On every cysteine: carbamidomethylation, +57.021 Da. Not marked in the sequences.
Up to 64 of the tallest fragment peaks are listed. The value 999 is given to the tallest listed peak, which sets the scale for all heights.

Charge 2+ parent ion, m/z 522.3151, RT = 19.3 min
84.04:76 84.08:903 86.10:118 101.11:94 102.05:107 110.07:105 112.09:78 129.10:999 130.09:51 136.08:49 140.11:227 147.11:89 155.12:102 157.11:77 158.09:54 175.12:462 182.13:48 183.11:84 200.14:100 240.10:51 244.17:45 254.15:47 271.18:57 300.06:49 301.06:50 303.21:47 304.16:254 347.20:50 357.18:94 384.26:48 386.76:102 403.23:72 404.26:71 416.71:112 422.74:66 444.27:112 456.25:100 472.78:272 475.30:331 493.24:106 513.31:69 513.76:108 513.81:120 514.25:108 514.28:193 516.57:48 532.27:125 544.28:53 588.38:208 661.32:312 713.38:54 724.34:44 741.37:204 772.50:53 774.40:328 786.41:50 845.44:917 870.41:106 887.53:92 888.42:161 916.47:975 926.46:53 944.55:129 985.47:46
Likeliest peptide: VGDK[Propionyl]IATRK
Match confidence: strong
Other candidates: none found
PTMs: propionylation on K4
Elemental formula: C45H82N14O14
Precursor mass error: +2.1 ppm
Intensity explained: 38%
Bonds covered: 8 of 8
Neutral mass: 1042.616 Da
Order taken from the database: none
Peak assignments: 84.08 (imm(K-NH3)), 86.10 (imm(L/I)), 101.11 (imm(K)), 112.09 (imm(R-NH3)), 129.10 (a2), 130.09 (y1-NH3), 147.11 (y1), 303.21 (y2), 357.18 (internal GDK[Propionyl]), 386.76 (y6^2+), 404.26 (y3), 444.27 (y7^2+), 456.25 (b4), 472.78 (y8^2+), 475.30 (y4), 513.31 (prec-H2O^2+), 588.38 (y5), 772.50 (y6), 887.53 (y7), 944.55 (y8)

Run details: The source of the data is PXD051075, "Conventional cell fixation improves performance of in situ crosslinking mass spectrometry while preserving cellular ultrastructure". Species in the dataset: Escherichia coli and Homo sapiens. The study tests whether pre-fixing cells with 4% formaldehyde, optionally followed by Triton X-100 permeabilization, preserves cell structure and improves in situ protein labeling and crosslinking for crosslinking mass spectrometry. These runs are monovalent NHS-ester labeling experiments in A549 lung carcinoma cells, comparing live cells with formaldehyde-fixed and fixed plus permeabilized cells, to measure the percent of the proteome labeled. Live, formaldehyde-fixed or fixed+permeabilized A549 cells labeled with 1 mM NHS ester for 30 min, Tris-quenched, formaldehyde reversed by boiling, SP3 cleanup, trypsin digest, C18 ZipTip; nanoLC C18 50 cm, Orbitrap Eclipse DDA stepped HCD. The sample: strain: A549; material: cells; treatment: no fixation; dose: 1 mM labeling reagent; time: 30 min labeling; medium: Ham's F-12K with 10% FBS. Protein cleavage by trypsin. The instrument was Orbitrap Eclipse, and the fragmentation method was HCD.